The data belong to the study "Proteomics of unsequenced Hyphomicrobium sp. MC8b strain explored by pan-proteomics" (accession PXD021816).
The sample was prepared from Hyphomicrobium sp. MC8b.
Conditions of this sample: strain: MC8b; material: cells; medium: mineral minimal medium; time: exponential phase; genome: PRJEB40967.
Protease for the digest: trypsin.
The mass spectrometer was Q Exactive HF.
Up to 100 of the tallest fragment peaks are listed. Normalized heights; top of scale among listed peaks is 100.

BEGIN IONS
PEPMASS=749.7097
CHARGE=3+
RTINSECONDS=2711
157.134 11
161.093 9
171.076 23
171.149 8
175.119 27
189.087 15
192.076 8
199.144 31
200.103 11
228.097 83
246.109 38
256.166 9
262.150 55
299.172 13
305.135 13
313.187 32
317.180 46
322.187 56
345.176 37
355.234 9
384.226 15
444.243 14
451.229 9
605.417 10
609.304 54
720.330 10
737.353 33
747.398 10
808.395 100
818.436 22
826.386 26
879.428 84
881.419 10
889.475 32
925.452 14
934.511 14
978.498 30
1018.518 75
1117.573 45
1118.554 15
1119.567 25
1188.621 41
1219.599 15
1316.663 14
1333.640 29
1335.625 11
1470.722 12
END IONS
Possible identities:
  STGVVVVAHNTGM(ox)VAAQSAEFR, secure, 99%
Modifications: oxidation on M13
Precursor error: -1.8 ppm
Bonds covered: 12 of 21
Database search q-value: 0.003
Measured neutral mass: 2246.107 Da
Stretches of unproven order: S1-T2, V6-M13, S18-A19
Peak identities:
808.40 y7
879.43 y8
228.10 b3-H2O
322.19 y2
609.30 y5
317.18 a4
246.11 b3
345.18 b4
737.35 y6
199.14 internal-VV
978.50 y9
1333.64 y13-CH4SO
175.12 y1
171.08 b2-H2O
1219.60 y12-CH4SO
1118.55 y11-CH4SO
189.09 b2
444.24 b5
200.10 internal-AQ
720.33 y6-NH3
161.09 a2
451.23 y3
355.23 internal-GVVV
256.17 internal-GVV
171.15 internal-VV-CO